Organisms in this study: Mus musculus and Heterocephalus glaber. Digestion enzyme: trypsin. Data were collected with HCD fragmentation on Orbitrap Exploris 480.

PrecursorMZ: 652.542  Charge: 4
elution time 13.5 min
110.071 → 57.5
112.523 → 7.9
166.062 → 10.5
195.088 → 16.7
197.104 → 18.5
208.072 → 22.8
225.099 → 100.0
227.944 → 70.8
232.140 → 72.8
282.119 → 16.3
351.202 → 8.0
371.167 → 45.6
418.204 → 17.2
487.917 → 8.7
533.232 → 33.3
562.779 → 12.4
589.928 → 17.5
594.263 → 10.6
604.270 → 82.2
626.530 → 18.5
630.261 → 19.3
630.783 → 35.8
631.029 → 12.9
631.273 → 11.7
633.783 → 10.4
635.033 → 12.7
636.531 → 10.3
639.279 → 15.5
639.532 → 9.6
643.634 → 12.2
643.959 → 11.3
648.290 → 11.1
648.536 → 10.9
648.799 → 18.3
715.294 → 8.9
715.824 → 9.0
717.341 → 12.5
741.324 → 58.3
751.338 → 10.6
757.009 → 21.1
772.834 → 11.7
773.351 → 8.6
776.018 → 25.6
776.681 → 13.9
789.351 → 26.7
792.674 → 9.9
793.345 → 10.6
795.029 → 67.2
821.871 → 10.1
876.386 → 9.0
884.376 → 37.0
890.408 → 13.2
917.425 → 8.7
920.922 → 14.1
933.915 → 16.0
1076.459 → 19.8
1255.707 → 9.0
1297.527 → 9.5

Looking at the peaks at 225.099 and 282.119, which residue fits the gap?
Subtraction gives 57.020, which matches the residue mass of glycine (G) (57.021).

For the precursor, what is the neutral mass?
2606.139 Da, calculated as (m/z − 1.00728) × 4.

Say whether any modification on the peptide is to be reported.
No modification to report.

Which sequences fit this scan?
SHGGPQDSDRHHGDLGNVHADADGR
Assignment confidence: high, 99%

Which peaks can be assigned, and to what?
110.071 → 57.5 Imm-H
112.523 → 7.9 unknown
166.062 → 10.5 unknown
195.088 → 16.7 internal HG
197.104 → 18.5 a2
208.072 → 22.8 unknown
225.099 → 100.0 b2
227.944 → 70.8 unknown
232.140 → 72.8 y2
282.119 → 16.3 b3
351.202 → 8.0 unknown
371.167 → 45.6 y7++
418.204 → 17.2 y4
487.917 → 8.7 unknown
533.232 → 33.3 y5
562.779 → 12.4 y11++
589.928 → 17.5 b17+++
594.263 → 10.6 unknown
604.270 → 82.2 y6
626.530 → 18.5 unknown
630.261 → 19.3 unknown
630.783 → 35.8 y24++++
631.029 → 12.9 y24++++ M+1
631.273 → 11.7 unknown
633.783 → 10.4 unknown
635.033 → 12.7 unknown
636.531 → 10.3 unknown
639.279 → 15.5 unknown
639.532 → 9.6 unknown
643.634 → 12.2 y18+++
643.959 → 11.3 unknown
648.290 → 11.1 precursor-NH3++++
648.536 → 10.9 precursor-NH3++++ M+1
648.799 → 18.3 y13++
715.294 → 8.9 unknown
715.824 → 9.0 unknown
717.341 → 12.5 y14++
741.324 → 58.3 y7
751.338 → 10.6 unknown
757.009 → 21.1 y21+++
772.834 → 11.7 unknown
773.351 → 8.6 unknown
776.018 → 25.6 y22+++
776.681 → 13.9 unknown
789.351 → 26.7 unknown
792.674 → 9.9 b23+++
793.345 → 10.6 unknown
795.029 → 67.2 y23+++
821.871 → 10.1 unknown
876.386 → 9.0 unknown
884.376 → 37.0 b17++
890.408 → 13.2 unknown
917.425 → 8.7 unknown
920.922 → 14.1 unknown
933.915 → 16.0 b18++
1076.459 → 19.8 unknown
1255.707 → 9.0 unknown
1297.527 → 9.5 unknown